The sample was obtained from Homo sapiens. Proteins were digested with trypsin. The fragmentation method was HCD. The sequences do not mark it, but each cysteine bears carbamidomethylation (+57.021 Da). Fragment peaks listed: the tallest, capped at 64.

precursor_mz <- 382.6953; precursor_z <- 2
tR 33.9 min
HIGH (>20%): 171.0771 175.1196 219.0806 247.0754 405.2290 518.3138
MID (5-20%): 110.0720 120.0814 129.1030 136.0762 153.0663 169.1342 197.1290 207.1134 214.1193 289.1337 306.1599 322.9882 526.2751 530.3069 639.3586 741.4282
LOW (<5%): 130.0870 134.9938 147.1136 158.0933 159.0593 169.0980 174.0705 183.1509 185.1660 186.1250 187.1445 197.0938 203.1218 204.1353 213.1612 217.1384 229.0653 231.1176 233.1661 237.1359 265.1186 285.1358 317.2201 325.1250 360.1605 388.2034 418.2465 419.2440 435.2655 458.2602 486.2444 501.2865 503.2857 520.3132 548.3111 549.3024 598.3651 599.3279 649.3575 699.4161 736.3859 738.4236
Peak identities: y1 +R 175.1196, y2 +M 306.1599, y3 +V 405.2290, y4 +I 518.3138, y5 +M 649.3575, b2 +DM 247.0754, b3 +I 360.1605, y1-17 158.0933, y2-17 289.1337, y3-17 388.2034, y4-17 501.2865, b2-18 229.0653, a2 219.0806, internal IV-28 185.1660, internal VM-28 203.1218, internal IV 213.1612, internal VM 231.1176
Shortlist:
- DMIVMR: high, 99%
Modifications: none
Bond coverage: 5 of 5
From protein: Alpha-aminoadipic semialdehyde synthase, mitochondrial (AASS, Q9UDR5)
Residues: 834-839
Protein's organism: Homo sapiens
Neutral mass: 763.376 Da
Order not shown by the fragments: none